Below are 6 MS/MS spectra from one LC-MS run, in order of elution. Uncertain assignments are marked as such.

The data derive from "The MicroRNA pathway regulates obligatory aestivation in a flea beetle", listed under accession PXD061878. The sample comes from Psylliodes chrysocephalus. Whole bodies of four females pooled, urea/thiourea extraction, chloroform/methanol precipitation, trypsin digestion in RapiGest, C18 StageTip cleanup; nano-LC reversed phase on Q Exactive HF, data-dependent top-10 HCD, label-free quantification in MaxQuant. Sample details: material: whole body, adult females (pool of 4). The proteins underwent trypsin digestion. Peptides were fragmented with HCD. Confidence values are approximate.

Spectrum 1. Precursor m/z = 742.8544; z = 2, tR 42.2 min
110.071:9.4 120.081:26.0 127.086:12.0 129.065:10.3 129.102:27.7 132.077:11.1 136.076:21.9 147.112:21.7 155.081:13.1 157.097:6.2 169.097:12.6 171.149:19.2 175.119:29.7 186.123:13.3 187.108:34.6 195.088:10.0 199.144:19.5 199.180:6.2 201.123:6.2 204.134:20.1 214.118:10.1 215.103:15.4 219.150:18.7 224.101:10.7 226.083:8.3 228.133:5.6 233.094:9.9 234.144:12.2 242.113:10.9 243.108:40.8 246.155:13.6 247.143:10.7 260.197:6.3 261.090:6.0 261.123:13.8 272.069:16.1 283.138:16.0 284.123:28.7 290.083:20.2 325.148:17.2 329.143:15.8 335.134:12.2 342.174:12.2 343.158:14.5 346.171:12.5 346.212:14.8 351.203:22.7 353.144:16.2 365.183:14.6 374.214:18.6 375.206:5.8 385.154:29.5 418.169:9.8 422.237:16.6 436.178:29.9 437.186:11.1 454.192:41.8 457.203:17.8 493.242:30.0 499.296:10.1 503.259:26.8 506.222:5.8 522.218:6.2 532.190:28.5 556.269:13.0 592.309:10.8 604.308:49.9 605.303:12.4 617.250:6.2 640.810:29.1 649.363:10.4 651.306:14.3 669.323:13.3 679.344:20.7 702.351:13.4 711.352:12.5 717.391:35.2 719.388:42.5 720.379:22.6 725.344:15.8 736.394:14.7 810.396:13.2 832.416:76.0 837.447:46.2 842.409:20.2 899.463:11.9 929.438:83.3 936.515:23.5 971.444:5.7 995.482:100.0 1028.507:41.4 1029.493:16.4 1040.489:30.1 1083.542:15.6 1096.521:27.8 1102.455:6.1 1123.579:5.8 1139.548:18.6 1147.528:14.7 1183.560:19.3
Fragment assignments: {"147.112": "y1 +K", "234.144": "y2 +S", "365.183": "y3 +M", "493.242": "y5 +GA", "592.309": "y6 +V", "679.344": "y7 +S", "842.409": "y8 +Y", "929.438": "y9 +S", "1028.507": "y10 +V", "215.103": "b2 +N[Deamidated]V", "329.143": "b3 +N", "457.203": "b4 +Q", "556.269": "b5 +V", "129.102": "y1-18", "1139.548": "y11-17", "187.108": "a2", "228.133": "int. VGA", "342.174": "int. VNQ", "136.076": "Imm-Y"}
Peptide: N[Deamidated]VNQVSYSVGAMSK, probability 80%; NVN[Deamidated]QVSYSVGAMSK, probability 15%
Protein: Myosin heavy chain, muscle (PSYICH_LOCUS1747, A0A9P0CBR1) | Position in protein: 415-428 | Taxon: Psylliodes chrysocephalus | Observed mass: 1483.694 Da

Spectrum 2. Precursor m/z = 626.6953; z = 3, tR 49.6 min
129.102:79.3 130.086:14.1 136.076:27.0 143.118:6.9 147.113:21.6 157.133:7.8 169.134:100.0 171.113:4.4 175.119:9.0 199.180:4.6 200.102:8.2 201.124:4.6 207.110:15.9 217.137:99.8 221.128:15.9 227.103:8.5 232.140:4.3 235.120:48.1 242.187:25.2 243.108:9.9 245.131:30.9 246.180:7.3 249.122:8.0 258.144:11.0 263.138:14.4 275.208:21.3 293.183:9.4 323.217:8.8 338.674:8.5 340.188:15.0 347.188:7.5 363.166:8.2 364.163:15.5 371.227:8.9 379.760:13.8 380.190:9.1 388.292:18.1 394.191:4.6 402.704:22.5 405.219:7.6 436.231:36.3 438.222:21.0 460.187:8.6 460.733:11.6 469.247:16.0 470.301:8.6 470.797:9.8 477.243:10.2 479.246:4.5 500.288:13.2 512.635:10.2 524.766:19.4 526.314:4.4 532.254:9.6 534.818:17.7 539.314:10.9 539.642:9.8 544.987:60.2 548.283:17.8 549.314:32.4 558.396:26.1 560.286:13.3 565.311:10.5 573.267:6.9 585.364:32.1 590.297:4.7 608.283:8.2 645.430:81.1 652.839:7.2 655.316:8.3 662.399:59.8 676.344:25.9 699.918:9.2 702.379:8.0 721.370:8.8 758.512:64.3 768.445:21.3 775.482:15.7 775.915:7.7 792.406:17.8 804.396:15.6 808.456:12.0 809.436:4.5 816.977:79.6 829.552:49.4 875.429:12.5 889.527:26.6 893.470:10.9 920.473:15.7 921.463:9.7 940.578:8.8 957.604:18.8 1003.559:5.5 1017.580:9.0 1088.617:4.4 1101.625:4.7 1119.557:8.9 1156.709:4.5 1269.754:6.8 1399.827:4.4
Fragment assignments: {"147.113": "y1 +K", "275.208": "y2 +K", "388.292": "y3 +L", "558.396": "y5 +GI", "645.430": "y6 +S", "323.217": "y6^2", "758.512": "y7 +L", "379.760": "y7^2", "829.552": "y8 +A", "957.604": "y9 +Q", "1156.709": "y11 +AQ", "699.918": "y13^2 +EL", "768.445": "y14^2 +H", "512.635": "y14^3", "816.977": "y15^2 +P", "544.987": "y15^3", "245.131": "b2 +LM", "479.246": "b4 +PH", "608.283": "b5 +E", "721.370": "b6 +L", "792.406": "b7 +A", "920.473": "b8 +Q", "460.733": "b8^2", "524.766": "b9^2 +Q", "1119.557": "b10 +A", "560.286": "b10^2", "129.102": "y1-18", "130.086": "y1-17", "940.578": "y9-17", "470.301": "y9-18^2", "470.797": "y9-17^2", "534.818": "y10-17^2", "808.456": "y15-17^2", "217.137": "a2", "143.118": "int. GI-28", "171.113": "int. GI", "200.102": "int. AQ", "201.124": "int. LS", "235.120": "int. PH", "242.187": "int. LK", "258.144": "int. LSG", "364.163": "int. PHE", "371.227": "int. LSGI", "380.190": "int. HEL", "477.243": "int. PHEL", "548.283": "int. PHELA", "676.344": "int. PHELAQ"}
Peptide: LMPHELAQQALSGILKK selected as M+1, probability 99%
Mods: none | Protein: acetyl-CoA C-acyltransferase (PSYICH_LOCUS14316, A0A9P0DD85) | Position in protein: 69-85 | Taxon: Psylliodes chrysocephalus | Observed mass: 1877.064 Da (M+1 peak)

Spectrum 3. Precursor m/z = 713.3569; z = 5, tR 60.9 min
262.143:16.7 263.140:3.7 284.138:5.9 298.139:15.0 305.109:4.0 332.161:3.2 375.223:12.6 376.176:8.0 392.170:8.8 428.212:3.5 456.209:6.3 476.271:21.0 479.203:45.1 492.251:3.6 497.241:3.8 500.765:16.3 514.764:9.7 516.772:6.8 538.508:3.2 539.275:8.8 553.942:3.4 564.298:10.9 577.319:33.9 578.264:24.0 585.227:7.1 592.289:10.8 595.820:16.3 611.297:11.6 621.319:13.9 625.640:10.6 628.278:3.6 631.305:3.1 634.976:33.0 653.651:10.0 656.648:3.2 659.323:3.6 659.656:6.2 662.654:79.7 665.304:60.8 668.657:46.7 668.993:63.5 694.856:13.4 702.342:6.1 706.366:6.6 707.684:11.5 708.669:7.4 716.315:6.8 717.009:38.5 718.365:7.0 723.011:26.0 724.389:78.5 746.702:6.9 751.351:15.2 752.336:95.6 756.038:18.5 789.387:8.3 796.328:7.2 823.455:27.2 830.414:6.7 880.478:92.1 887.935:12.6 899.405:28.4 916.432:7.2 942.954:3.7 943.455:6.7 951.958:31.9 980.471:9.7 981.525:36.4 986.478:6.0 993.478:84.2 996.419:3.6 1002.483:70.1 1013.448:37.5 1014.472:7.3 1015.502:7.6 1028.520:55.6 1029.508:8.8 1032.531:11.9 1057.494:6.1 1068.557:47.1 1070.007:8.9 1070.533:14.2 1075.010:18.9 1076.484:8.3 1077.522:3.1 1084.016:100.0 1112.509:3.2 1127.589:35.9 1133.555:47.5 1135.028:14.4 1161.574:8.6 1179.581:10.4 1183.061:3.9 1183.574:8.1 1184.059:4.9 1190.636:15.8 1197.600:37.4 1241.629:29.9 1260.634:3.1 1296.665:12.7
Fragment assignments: {"262.143": "y2 +DK", "375.223": "y3 +I", "476.271": "y4 +T", "577.319": "y5 +T", "724.389": "y6 +F", "823.455": "y7 +V", "880.478": "y8 +G", "981.525": "y9 +T", "1068.557": "y10 +S", "1197.600": "y11 +E", "1296.665": "y12 +V", "751.351": "b6", "376.176": "b6^2", "539.275": "b9^2 +PTK", "1190.636": "b10 +I", "595.820": "b10^2", "830.414": "b14^2", "553.942": "b14^3", "887.935": "b15^2 +D", "592.289": "b15^3", "916.432": "b16^2 +G", "611.297": "b16^3", "951.958": "b17^2 +A", "634.976": "b17^3", "1002.483": "b18^2 +T", "668.657": "b18^3", "1084.016": "b19^2 +Y", "723.011": "b19^3", "1133.555": "b20^2 +V", "756.038": "b20^3", "1029.508": "b28^3", "1179.581": "y11-18", "942.954": "b17-18^2", "943.455": "b17-17^2", "993.478": "b18-18^2", "1075.010": "b19-18^2", "263.140": "int. YV", "284.138": "int. PW", "585.227": "int. PWGED", "668.993": "b18^3 13C"}
Peptide: VHNERDPTKIPWGEDGATYVVESTGVFTTIDK selected as M+1, probability 99%
Mods: none | Protein: Glyceraldehyde-3-phosphate dehydrogenase (PSYICH_LOCUS6819, A0A9P0CQT7) | Position in protein: 73-104 | Taxon: Psylliodes chrysocephalus | Observed mass: 3561.748 Da (M+1 peak)

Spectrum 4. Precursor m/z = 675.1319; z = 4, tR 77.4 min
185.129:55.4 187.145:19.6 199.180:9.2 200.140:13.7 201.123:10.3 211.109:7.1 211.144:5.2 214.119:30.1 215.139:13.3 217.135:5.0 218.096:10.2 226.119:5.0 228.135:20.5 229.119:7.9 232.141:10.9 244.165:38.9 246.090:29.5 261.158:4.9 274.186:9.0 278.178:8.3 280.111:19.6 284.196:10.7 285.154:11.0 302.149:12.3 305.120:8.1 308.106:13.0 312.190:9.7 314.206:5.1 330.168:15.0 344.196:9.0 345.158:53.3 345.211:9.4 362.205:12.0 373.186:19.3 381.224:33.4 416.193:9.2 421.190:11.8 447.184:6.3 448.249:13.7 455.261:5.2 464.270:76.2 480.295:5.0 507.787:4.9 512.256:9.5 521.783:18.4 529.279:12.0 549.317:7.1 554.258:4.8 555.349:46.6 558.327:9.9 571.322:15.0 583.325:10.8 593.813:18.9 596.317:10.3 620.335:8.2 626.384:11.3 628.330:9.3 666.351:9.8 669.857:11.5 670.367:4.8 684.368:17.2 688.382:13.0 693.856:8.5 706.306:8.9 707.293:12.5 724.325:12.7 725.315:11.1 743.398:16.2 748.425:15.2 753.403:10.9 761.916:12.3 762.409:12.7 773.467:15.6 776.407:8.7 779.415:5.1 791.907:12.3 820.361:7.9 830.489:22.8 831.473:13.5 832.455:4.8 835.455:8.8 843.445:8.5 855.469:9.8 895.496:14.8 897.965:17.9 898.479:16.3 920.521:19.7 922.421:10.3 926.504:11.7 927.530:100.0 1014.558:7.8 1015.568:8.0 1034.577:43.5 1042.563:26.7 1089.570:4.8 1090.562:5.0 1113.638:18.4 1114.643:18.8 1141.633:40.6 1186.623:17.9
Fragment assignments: {"244.165": "y2 +PK", "345.211": "y3 +T", "555.349": "y5 +PL", "278.178": "y5^2", "626.384": "y6 +A", "773.467": "y7 +F", "927.530": "y9 +PG", "464.270": "y9^2", "1034.577": "y18^2", "185.129": "b2 +LA", "284.196": "b3 +V", "529.279": "b5 +NM", "688.382": "b12^2", "761.916": "b13^2 +F", "835.455": "b14^2 +F", "455.261": "y9-18^2", "855.469": "y15-17^2", "512.256": "b5-17", "753.403": "b13-17^2", "670.367": "prec-17^4", "285.154": "int. AVN", "302.149": "int. PGF", "312.190": "int. PLT", "344.196": "int. VPF", "345.158": "int. VNM", "373.186": "int. PGFA", "416.193": "int. AVNM", "583.325": "int. PGFAPL", "748.425": "int. PFPRLH"}
Peptide: LAVNMVPFPRLHFFVPGFAPLTPK selected as M+2, probability 99%
Mods: none | Protein: Tubulin beta chain (PSYICH_LOCUS1766, A0A9P0CFZ7) | Position in protein: 253-276 | Taxon: Psylliodes chrysocephalus | Observed mass: 2696.498 Da (M+2 peak)

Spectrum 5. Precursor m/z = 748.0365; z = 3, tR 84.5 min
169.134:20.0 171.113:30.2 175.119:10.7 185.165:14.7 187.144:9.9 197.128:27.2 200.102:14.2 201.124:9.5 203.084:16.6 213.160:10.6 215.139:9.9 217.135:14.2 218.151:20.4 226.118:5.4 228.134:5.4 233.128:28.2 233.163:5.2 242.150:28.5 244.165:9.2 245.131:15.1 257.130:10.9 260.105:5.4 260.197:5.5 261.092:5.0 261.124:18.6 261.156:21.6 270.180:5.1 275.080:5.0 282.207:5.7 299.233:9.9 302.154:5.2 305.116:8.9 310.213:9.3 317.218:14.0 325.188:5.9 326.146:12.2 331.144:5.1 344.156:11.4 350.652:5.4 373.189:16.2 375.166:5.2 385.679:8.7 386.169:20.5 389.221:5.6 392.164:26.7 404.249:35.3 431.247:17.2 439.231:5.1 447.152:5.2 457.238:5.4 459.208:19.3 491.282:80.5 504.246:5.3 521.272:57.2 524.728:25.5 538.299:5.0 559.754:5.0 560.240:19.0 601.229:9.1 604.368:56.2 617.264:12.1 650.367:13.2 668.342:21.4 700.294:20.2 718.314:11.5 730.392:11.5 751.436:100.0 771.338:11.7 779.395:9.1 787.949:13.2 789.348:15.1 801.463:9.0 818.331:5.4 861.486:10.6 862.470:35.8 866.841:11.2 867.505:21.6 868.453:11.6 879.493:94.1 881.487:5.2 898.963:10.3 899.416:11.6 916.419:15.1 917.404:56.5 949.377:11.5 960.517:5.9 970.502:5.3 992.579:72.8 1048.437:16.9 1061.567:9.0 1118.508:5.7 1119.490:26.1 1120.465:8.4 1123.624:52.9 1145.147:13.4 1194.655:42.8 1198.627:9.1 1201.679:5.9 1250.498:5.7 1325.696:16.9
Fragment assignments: {"260.197": "y2 +LK", "317.218": "y3 +G", "404.249": "y4 +S", "491.282": "y5 +S", "604.368": "y6 +I", "751.436": "y7 +F", "879.493": "y8 +Q", "992.579": "y9 +L", "1123.624": "y10 +M", "1194.655": "y11 +A", "1325.696": "y12 +M", "171.113": "b2 +VA", "302.154": "b3 +M", "617.264": "b6 +Q[Deamidated]DA", "718.314": "b7 +T", "789.348": "b8 +A", "917.404": "b9 +Q", "1048.437": "b10 +M", "1119.490": "b11 +A", "861.486": "y8-18", "862.470": "y8-17", "431.247": "y8-18^2", "700.294": "b7-18", "771.338": "b8-18", "200.102": "int. AQ", "201.124": "int. IS", "203.084": "int. AM", "217.135": "int. ML-28", "242.150": "int. LQ", "245.131": "int. ML", "260.105": "int. QM", "261.092": "int. MQ[Deamidated]", "331.144": "int. AQM", "373.189": "int. MLQ", "389.221": "int. LQF", "447.152": "int. AMQ[Deamidated]D"}
Peptide: VAMQ[Deamidated]DATAQMAMLQFISSGLK, probability 95%
Mods: deamidation on Q4 | Error: +1.5 ppm | Protein: Aconitate hydratase, mitochondrial (PSYICH_LOCUS15597, A0A9P0GMS2) | Position in protein: 102-122 | Taxon: Psylliodes chrysocephalus | Observed mass: 2241.088 Da

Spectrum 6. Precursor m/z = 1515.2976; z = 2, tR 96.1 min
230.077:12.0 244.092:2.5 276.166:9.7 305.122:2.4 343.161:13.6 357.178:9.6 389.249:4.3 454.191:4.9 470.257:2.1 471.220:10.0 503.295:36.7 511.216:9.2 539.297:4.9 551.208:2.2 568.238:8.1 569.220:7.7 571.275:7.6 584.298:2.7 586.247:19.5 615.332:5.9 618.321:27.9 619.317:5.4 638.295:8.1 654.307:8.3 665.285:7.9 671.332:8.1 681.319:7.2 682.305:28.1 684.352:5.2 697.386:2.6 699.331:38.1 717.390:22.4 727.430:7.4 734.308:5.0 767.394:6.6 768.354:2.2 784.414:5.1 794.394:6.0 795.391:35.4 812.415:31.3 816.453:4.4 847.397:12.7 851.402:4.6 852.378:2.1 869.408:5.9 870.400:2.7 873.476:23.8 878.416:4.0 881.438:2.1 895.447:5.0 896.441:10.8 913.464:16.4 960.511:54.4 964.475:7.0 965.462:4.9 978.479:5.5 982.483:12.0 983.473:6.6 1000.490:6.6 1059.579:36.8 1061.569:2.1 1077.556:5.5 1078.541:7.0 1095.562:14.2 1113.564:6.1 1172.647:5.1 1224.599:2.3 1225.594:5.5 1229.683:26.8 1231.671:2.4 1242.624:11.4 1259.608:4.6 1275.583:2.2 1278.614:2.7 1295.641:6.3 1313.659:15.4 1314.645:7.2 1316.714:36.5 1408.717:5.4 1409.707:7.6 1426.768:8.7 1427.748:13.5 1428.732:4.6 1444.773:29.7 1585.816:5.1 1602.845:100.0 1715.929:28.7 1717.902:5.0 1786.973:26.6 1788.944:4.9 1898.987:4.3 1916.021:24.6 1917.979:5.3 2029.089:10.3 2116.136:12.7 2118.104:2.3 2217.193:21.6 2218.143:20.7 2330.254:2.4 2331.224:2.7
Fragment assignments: {"276.166": "y2 +TR", "389.249": "y3 +L", "503.295": "y4 +N", "618.321": "y5 +D", "717.390": "y6 +V", "816.453": "y7 +V", "873.476": "y8 +G", "960.511": "y9 +S", "1059.579": "y10 +V", "1229.683": "y12 +GI", "1316.714": "y13 +S", "1444.773": "y14 +Q", "1602.845": "y16 +SA", "1715.929": "y17 +I", "1786.973": "y18 +A", "1916.021": "y19 +E", "2029.089": "y20 +L", "2116.136": "y21 +S", "2217.193": "y22 +T", "2330.254": "y23 +I", "230.077": "b2 +DN", "343.161": "b3 +L", "471.220": "b4 +Q", "586.247": "b5 +D", "699.331": "b6 +L", "812.415": "b7 +I", "913.464": "b8 +T", "1000.490": "b9 +S", "1242.624": "b11 +LE", "1313.659": "b12 +A", "1427.748": "y14-17", "1585.816": "y16-17", "1898.987": "y19-17", "454.191": "b4-17", "568.238": "b5-18", "569.220": "b5-17", "681.319": "b6-18", "682.305": "b6-17", "795.391": "b7-17", "895.447": "b8-18", "896.441": "b8-17", "982.483": "b9-18", "983.473": "b9-17", "1095.562": "b10-18", "1224.599": "b11-18", "1225.594": "b11-17", "1295.641": "b12-18", "1408.717": "b13-18", "1409.707": "b13-17", "671.332": "a6", "244.092": "int. QD", "357.178": "int. LQD"}
Peptide: DNLQDLITSLEAISAQSGIVSGVVDNLTR selected as M+1, probability 99%
Mods: none | Protein: Talin-2 (PSYICH_LOCUS14856, A0A9P0D632) | Position in protein: 1819-1847 | Taxon: Psylliodes chrysocephalus | Observed mass: 3028.581 Da (M+1 peak)